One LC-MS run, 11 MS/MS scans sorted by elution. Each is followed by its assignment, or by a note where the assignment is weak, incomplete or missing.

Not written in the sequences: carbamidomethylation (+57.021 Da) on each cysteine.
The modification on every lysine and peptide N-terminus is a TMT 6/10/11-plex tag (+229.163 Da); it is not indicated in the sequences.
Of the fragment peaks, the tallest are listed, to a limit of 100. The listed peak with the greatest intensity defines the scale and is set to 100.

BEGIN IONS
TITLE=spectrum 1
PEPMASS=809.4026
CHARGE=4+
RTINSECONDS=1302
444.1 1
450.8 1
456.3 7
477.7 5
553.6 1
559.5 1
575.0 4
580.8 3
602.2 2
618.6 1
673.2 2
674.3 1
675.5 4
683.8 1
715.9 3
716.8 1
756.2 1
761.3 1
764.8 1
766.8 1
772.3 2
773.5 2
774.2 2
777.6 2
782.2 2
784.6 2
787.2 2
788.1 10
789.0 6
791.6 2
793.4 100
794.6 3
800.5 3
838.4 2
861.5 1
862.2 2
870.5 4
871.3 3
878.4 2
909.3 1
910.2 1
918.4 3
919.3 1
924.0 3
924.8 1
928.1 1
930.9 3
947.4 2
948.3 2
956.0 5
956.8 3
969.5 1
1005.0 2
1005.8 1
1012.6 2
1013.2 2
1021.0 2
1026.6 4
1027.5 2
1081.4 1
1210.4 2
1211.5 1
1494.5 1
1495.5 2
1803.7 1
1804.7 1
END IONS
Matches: {"VDSAATSGYEIGNPPDYRGQSCM(ox)KR as its M+1 isotope": "near certain, 98%"}
Chemical formula: C130[13C]8H219N37[15N]2O46S2; Calculated monoisotopic mass: 3232.5647 Da; Explained intensity: 12%
Ion assignments: 715.9 = y9(2+) | 773.5 = y10(2+) | 870.5 = y12(2+) | 580.8 = y12(3+) | 956.0 = y14(2+) | 675.5 = y15(3+) | 930.9 = y23(3+) | 1210.4 = b10 | 1211.5 = b10 iso1

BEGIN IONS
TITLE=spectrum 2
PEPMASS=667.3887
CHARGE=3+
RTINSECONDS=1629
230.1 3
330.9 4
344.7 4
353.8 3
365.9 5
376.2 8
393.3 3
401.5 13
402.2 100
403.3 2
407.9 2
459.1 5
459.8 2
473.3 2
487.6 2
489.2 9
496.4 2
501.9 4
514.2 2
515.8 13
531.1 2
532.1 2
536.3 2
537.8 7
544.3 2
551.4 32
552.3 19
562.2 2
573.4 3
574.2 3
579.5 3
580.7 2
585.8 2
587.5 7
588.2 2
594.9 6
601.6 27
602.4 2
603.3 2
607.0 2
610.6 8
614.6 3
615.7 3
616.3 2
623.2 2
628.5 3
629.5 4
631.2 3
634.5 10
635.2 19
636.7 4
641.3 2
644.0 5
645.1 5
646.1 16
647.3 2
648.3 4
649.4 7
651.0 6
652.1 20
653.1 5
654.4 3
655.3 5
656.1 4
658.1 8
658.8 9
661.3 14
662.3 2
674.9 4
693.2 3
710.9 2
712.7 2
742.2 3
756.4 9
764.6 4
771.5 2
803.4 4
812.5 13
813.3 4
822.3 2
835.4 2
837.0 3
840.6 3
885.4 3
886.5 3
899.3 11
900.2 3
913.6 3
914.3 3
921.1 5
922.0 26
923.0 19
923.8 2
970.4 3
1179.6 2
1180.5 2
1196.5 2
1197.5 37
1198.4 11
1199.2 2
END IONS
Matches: {"TKN(deam)NLASCYLK": "very likely, 90%", "TKNN(deam)LASCYLK": "long shot, 5%"}
The peaks do not settle the modification site.
Chemical formula: C80[13C]12H153N18[15N]3O25S; Calculated monoisotopic mass: 1999.1381 Da; Explained intensity: 43%
Ion assignments for the leading candidate: 376.2 = y1 | 489.2 = y2 | 899.3 = y5 | 970.4 = y6 | 1197.5 = y8 | 835.4 = y10(2+) | 803.4 = b3 | 402.2 = b3(2+) | 515.8 = b5(2+) | 551.4 = b6(2+) | 594.9 = b7(2+) | 674.9 = b8(2+) | 756.4 = b9(2+) | 635.2 = y3-17 | 812.5 = y4 or b10(2+) | 661.3 = prec-18(3+) | 900.2 = y5 iso1 | 1198.4 = y8 iso1

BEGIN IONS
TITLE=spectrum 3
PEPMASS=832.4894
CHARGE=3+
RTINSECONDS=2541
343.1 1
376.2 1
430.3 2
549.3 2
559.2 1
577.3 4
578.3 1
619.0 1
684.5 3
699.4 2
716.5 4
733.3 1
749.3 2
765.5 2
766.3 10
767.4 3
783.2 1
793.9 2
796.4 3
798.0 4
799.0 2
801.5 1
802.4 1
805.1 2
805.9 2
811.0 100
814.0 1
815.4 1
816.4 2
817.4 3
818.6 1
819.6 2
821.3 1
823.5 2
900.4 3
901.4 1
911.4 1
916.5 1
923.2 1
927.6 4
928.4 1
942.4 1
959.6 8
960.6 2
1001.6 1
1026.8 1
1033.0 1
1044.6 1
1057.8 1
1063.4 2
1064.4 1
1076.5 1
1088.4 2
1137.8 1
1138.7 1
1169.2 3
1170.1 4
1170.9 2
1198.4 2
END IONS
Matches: {"ISFPPEYPFKPPM(ox)IK as its M+1 isotope": "likely, 75%", "ISFPPEYP(ox)FKPPMIK as its M+1 isotope": "long shot, 10%", "something unlisted": "long shot, 15%"}
The peaks do not settle the modification site.
Ion assignments for the leading candidate: 716.5 = y8(2+) | 798.0 = y9(2+) | 959.6 = y12(2+) | 577.3 = b3 | 900.4 = b6 | 1063.4 = b7 | 578.3 = b3 iso1 | 901.4 = b6 iso1 | 1064.4 = b7 iso1

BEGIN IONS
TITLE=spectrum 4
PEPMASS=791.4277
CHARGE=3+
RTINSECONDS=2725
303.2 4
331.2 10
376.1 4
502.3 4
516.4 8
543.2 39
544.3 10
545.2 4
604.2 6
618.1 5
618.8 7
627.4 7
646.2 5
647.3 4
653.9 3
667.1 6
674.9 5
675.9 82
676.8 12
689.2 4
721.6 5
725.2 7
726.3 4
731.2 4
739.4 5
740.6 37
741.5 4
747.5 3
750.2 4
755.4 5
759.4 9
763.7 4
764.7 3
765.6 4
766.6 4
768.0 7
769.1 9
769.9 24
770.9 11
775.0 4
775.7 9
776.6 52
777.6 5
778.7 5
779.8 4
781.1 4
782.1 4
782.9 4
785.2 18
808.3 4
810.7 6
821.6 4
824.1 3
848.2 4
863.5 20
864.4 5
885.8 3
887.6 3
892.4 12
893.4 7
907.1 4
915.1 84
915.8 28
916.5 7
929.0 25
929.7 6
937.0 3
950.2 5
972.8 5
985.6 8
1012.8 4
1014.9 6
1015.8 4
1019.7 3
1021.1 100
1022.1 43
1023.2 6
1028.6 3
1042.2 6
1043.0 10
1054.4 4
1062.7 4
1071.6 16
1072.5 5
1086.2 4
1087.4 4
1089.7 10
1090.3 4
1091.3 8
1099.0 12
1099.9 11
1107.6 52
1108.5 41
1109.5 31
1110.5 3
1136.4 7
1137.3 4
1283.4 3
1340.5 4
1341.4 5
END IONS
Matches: {"TPDKMGFDEVFMINLR as its M+1 isotope": "near certain, 98%"}
Chemical formula: C101[13C]8H173N23[15N]2O29S2; Calculated monoisotopic mass: 2370.2482 Da; Explained intensity: 43%
Ion assignments: 646.2 = y5 | 892.4 = y7 | 1136.4 = y9 | 1283.4 = y10 | 1340.5 = y11 | 915.1 = y13(2+) | 1021.1 = y15(2+) | 331.2 = b1 | 543.2 = b3 | 675.9 = b8(2+) | 740.6 = b9(2+) | 863.5 = b11(2+) | 929.0 = b12(2+) | 1043.0 = b14(2+) | 1099.0 = b15(2+) | 303.2 = a1 | 785.2 = prec-18(3+) | 544.3 = b3 iso1 | 893.4 = y7 iso1 | 1137.3 = y9 iso1

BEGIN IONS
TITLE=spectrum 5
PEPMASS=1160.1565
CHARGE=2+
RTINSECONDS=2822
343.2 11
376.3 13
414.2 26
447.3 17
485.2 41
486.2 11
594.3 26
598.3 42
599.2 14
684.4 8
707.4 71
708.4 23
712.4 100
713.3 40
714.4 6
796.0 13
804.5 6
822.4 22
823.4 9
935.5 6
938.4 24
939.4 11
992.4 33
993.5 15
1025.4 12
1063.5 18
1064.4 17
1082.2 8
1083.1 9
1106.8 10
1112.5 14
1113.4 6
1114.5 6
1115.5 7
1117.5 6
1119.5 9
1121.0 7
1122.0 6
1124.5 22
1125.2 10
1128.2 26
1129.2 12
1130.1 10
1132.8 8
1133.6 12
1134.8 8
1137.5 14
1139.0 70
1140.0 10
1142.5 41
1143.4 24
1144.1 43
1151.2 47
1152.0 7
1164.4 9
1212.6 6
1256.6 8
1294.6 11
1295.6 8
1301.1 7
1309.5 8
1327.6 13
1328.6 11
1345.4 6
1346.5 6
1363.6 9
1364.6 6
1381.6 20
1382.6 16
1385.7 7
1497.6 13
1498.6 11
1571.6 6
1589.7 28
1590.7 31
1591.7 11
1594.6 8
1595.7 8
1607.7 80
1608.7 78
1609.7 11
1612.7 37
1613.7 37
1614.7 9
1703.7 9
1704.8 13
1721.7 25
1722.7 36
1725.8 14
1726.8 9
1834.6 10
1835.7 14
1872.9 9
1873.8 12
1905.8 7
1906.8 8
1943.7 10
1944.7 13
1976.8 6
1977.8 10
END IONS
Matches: no peptide assigned

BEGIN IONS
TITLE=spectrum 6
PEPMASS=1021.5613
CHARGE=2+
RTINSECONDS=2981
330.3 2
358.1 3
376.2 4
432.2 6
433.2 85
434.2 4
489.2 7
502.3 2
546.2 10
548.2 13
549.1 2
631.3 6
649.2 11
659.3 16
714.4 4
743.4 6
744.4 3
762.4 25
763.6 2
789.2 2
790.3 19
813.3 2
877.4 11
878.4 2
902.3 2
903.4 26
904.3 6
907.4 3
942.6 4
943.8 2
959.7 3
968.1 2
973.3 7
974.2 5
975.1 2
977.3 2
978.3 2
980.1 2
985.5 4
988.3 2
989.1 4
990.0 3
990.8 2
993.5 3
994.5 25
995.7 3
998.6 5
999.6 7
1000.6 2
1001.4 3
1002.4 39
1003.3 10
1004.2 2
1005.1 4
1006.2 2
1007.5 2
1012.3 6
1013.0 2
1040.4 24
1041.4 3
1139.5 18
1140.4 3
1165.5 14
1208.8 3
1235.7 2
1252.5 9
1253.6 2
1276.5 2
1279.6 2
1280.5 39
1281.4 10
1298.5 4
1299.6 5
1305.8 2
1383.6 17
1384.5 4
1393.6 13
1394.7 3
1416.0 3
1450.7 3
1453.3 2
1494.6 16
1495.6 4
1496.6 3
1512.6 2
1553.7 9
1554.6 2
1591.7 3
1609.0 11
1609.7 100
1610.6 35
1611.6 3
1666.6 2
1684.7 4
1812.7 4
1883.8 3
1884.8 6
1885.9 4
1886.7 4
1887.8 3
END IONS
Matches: {"GAMGIMLVYDITN(deam)GK": "near certain, 99%"}
Chemical formula: C85[13C]8H154N18[15N]2O26S2; Calculated monoisotopic mass: 2041.0994 Da; Explained intensity: 74%
Ion assignments: 376.2 = y1 | 433.2 = y2 | 548.2 = y3 | 649.2 = y4 | 762.4 = y5 | 877.4 = y6 | 1040.4 = y7 | 1139.5 = y8 | 1252.5 = y9 | 1383.6 = y10 | 1553.7 = y12 | 1684.7 = y13 | 489.2 = b3 | 546.2 = b4 | 659.3 = b5 | 790.3 = b6 | 903.4 = b7 | 1002.4 = b8 | 1165.5 = b9 | 1280.5 = b10 | 1393.6 = b11 | 1494.6 = b12 | 1609.7 = b13 | 1666.6 = b14 | 1591.7 = b13-18 | 434.2 = y2 iso1 | 549.1 = y3 iso1 | 763.6 = y5 iso1 | 878.4 = y6 iso1 | 904.3 = b7 iso1 | 1003.3 = b8 iso1 | 1041.4 = y7 iso1 | 1140.4 = y8 iso1 | 1253.6 = y9 iso1 | 1281.4 = b10 iso1 | 1384.5 = y10 iso1 | 1394.7 = b11 iso1 | 1495.6 = b12 iso1 | 1554.6 = y12 iso1 | 1610.6 = b13 iso1

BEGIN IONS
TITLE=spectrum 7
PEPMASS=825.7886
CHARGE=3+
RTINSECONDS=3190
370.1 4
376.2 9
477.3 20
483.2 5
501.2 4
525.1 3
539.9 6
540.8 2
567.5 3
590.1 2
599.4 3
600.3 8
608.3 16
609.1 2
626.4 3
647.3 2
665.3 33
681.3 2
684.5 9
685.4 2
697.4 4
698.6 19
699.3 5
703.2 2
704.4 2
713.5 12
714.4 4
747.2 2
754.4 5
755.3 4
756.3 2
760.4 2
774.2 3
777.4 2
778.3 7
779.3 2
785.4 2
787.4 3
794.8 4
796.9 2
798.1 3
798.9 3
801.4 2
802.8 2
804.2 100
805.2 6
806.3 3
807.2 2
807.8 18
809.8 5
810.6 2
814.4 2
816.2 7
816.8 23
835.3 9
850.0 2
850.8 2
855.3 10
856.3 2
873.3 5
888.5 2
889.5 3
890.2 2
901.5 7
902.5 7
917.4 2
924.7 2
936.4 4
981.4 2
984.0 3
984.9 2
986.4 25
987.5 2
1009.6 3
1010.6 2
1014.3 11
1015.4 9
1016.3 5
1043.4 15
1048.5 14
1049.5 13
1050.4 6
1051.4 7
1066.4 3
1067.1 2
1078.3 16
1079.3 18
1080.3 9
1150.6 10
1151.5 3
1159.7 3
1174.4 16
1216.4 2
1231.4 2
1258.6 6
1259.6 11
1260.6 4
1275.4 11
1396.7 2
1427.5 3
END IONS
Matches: {"LLGLAGFFPLHPMM(ox)ITNAER as its M+2 isotope": "toss-up, 60%", "LLGLAGFFPLHPM(ox)MITNAER as its M+2 isotope": "long shot, 30%", "LLGLAGFFPLHPM(ox)MITN(deam)AER as its M+1 isotope": "long shot, 5%"}
Ion assignments for the leading candidate: 1078.3 = y9 | 608.3 = y10(2+) | 665.3 = y11(2+) | 713.5 = y12(2+) | 1009.6 = y18(2+) | 626.4 = b4 | 697.4 = b5 | 754.4 = b6 | 901.5 = b7 | 1048.5 = b8 | 698.6 = b11(2+) | 1150.6 = b19(2+)

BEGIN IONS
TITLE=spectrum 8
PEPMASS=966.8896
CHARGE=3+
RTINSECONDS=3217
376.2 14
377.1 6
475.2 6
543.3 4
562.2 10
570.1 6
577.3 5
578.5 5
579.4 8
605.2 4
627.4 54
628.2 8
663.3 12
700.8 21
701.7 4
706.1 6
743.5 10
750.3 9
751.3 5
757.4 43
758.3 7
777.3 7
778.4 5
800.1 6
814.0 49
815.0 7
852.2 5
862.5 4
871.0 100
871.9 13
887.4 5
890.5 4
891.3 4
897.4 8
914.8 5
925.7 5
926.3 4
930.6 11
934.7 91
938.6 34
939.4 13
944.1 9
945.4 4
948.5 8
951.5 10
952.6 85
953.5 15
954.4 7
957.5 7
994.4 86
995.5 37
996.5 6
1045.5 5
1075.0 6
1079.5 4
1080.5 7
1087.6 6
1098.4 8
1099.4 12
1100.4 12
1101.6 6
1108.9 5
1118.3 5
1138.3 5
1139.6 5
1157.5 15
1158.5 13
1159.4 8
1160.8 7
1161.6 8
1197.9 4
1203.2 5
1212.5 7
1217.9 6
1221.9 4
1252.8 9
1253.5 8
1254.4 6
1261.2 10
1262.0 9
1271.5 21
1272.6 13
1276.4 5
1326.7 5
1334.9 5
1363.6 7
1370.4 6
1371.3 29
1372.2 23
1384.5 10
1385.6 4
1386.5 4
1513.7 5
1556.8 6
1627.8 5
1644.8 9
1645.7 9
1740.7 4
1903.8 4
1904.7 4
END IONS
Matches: {"FSIFGKDFLLNYPFSTSVK as its M+1 isotope": "near certain, 99%"}
Chemical formula: C132[13C]12H216N25[15N]3O34; Calculated monoisotopic mass: 2896.6347 Da; Explained intensity: 55%
Ion assignments: 376.2 = y1 | 475.2 = y2 | 562.2 = y3 | 663.3 = y4 | 750.3 = y5 | 897.4 = y6 | 994.4 = y7 | 1157.5 = y8 | 579.4 = y8(2+) | 1271.5 = y9 | 1384.5 = y10 | 1644.8 = y12 | 1087.6 = y15(2+) | 1161.6 = y16(2+) | 1261.2 = y18(2+) | 577.3 = b3 | 627.4 = b7(2+) | 700.8 = b8(2+) | 1513.7 = b9 | 757.4 = b9(2+) | 814.0 = b10(2+) | 1740.7 = b11 | 871.0 = b11(2+) | 1903.8 = b12 | 952.6 = b12(2+) | 1139.6 = y8-18 | 1627.8 = y12-17 | 1252.8 = b18-18(2+) or y18-17(2+) | 751.3 = y5 iso1 | 995.5 = y7 iso1 | 1158.5 = y8 iso1 | 1272.6 = y9 iso1 | 1385.6 = y10 iso1 | 1645.7 = y12 iso1 | 1904.7 = b12 iso1

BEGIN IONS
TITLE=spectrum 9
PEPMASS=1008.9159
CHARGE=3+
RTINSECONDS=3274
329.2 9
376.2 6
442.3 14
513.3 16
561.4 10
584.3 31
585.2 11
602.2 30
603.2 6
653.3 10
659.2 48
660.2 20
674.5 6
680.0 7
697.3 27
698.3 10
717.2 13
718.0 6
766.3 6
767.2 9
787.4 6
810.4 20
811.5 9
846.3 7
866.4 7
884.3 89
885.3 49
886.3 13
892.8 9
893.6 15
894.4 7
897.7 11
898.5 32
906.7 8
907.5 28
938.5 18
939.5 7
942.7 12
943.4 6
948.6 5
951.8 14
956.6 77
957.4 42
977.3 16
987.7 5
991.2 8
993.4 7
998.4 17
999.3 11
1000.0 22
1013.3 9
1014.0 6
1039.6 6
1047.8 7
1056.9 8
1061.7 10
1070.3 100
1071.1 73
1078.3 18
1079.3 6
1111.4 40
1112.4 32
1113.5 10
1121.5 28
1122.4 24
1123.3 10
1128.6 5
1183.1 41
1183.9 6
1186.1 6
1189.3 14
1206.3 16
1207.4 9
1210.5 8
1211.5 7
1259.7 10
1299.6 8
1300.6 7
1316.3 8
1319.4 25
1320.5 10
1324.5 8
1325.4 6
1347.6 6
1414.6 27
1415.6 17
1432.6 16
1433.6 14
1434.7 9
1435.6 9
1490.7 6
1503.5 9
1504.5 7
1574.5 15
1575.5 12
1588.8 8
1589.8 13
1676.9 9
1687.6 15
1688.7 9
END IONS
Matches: {"YLFLQN(deam)LPSALVSHVLNPQPGEK as its M+1 isotope": "toss-up, 50%", "YLFLQNLPSALVSHVLNPQPGEK as its M+2 isotope": "toss-up, 40%", "something unlisted": "long shot, 10%"}
Deamidation and a 13C precursor both add about 1 Da.
Ion assignments for the leading candidate: 376.2 = y1 | 659.2 = y4 | 787.4 = y5 | 884.3 = y6 | 998.4 = y7 | 1111.4 = y8 | 1210.5 = y9 | 1347.6 = y10 | 767.2 = y12(2+) | 602.2 = y15(3+) | 951.8 = y16(2+) | 1186.1 = y20(2+) | 1259.7 = y21(2+) | 653.3 = b3 | 766.3 = b4 | 1490.7 = b11 | 1589.8 = b12 | 1676.9 = b13 | 907.5 = b14(2+) | 956.6 = b15(2+) | 1013.3 = b16(2+) | 1070.3 = b17(2+) | 1183.1 = b19(2+) | 1324.5 = b22(2+) | 898.5 = b14-18(2+) | 1061.7 = b17-18(2+) | 660.2 = y4 iso1 | 885.3 = y6 iso1 | 999.3 = y7 iso1 | 1112.4 = y8 iso1 | 1211.5 = y9 iso1

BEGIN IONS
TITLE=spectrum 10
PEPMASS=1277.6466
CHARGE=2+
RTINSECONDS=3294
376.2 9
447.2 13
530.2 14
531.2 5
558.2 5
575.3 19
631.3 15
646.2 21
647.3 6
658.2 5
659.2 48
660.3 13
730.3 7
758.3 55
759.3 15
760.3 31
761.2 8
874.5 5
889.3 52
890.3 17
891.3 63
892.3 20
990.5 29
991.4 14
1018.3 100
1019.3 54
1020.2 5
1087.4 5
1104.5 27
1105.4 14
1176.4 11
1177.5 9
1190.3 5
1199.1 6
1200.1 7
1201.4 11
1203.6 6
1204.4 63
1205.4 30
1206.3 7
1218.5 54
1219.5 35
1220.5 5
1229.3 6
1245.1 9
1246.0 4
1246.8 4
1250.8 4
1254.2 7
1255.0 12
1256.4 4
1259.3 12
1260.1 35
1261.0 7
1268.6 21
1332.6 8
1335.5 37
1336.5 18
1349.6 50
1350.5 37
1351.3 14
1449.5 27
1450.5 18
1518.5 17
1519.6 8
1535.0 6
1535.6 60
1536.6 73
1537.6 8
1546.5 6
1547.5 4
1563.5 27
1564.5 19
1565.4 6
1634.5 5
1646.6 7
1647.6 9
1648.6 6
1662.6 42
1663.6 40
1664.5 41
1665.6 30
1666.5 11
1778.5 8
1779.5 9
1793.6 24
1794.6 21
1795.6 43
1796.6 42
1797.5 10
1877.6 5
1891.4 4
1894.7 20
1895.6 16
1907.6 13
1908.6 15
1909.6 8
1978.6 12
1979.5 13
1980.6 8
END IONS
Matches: {"SVNEVMEWMNNVMNAQAK as its M+1 isotope": "very likely, 95%"}
Chemical formula: C103[13C]8H179N27[15N]2O33S3; Calculated monoisotopic mass: 2552.2591 Da; Explained intensity: 76%
Ion assignments: 376.2 = y1 | 447.2 = y2 | 575.3 = y3 | 646.2 = y4 | 760.3 = y5 | 891.3 = y6 | 990.5 = y7 | 1104.5 = y8 | 1218.5 = y9 | 1349.6 = y10 | 1535.6 = y11 | 1795.6 = y13 | 1894.7 = y14 | 530.2 = b3 | 659.2 = b4 | 758.3 = b5 | 889.3 = b6 | 1018.3 = b7 | 1204.4 = b8 | 1335.5 = b9 | 1449.5 = b10 | 1563.5 = b11 | 1662.6 = b12 | 1793.6 = b13 | 1907.6 = b14 | 558.2 = y3-17 | 874.5 = y6-17 | 1087.4 = y8-17 | 1201.4 = y9-17 | 1332.6 = y10-17 | 1518.5 = y11-17 | 1646.6 = y12-18 | 1647.6 = y12-17 | 1546.5 = b11-17 | 730.3 = a5 | 1176.4 = a8 | 531.2 = b3 iso1 | 647.3 = y4 iso1 | 660.3 = b4 iso1 | 759.3 = b5 iso1 | 761.2 = y5 iso1 | 890.3 = b6 iso1 | 892.3 = y6 iso1 | 991.4 = y7 iso1 | 1019.3 = b7 iso1 | 1105.4 = y8 iso1 | 1205.4 = b8 iso1 | 1219.5 = y9 iso1 | 1336.5 = b9 iso1 | 1350.5 = y10 iso1 | 1450.5 = b10 iso1 | 1519.6 = y11-17 iso1 | 1547.5 = b11-17 iso1 | 1564.5 = b11 iso1 | 1648.6 = y12-17 iso1 | 1663.6 = b12 iso1 | 1794.6 = b13 iso1 | 1796.6 = y13 iso1 | 1895.6 = y14 iso1 | 1908.6 = b14 iso1

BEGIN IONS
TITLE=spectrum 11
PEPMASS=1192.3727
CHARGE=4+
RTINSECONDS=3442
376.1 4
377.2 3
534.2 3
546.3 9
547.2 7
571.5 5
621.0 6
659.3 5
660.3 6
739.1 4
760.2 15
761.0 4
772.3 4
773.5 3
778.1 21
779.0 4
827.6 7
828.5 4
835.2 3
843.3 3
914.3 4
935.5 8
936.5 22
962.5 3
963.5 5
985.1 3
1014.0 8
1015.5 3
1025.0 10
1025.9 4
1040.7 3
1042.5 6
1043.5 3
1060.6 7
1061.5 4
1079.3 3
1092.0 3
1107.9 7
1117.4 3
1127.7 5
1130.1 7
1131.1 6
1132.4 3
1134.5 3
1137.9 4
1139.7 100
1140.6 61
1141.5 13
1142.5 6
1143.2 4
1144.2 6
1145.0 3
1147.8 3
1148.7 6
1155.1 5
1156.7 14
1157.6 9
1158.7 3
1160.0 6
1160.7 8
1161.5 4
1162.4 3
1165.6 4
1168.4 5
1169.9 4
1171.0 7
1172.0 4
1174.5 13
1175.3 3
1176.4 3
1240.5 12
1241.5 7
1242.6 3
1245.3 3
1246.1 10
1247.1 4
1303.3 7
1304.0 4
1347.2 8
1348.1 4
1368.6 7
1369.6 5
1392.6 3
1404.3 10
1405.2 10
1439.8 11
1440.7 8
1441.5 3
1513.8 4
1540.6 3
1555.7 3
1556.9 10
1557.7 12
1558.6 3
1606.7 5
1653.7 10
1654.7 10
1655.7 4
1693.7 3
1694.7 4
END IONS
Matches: {"GSTPEAAAQVVQWVSFADSDIVPPASTWVFPTLGIM(ox)HHNK as its M+1 isotope": "very likely, 85%", "something unlisted": "long shot, 15%"}
Chemical formula: C212[13C]8H332N52[15N]2O62S; Calculated monoisotopic mass: 4764.4416 Da; Explained intensity: 35%
Ion assignments: 376.1 = y1 | 1392.6 = y10 | 1139.7 = y18(2+) | 1246.1 = y20(2+) | 1303.3 = y21(2+) | 1404.3 = y23(2+) | 936.5 = y23(3+) | 1439.8 = y24(2+) | 1556.9 = y26(2+) | 772.3 = b6 | 843.3 = b7 | 914.3 = b8 | 1240.5 = b11 | 1368.6 = b12 | 778.1 = b13(2+) | 1653.7 = b14 | 1241.5 = b11 iso1 | 1369.6 = b12 iso1 | 1654.7 = b14 iso1

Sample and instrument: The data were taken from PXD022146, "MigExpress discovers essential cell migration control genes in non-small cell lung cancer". Organism(s): Homo sapiens. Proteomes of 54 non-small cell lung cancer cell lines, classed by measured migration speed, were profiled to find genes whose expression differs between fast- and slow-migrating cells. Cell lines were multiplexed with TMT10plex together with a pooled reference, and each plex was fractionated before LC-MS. Conditions of this sample: material: cultured cells (cell lysate); medium: RPMI with 10% FBS. Peptides were produced with trypsin as the protease. Acquisition details: instrument Orbitrap Fusion Lumos, fragmentation CID. The fragment scans are low resolution (about ±0.5 m/z).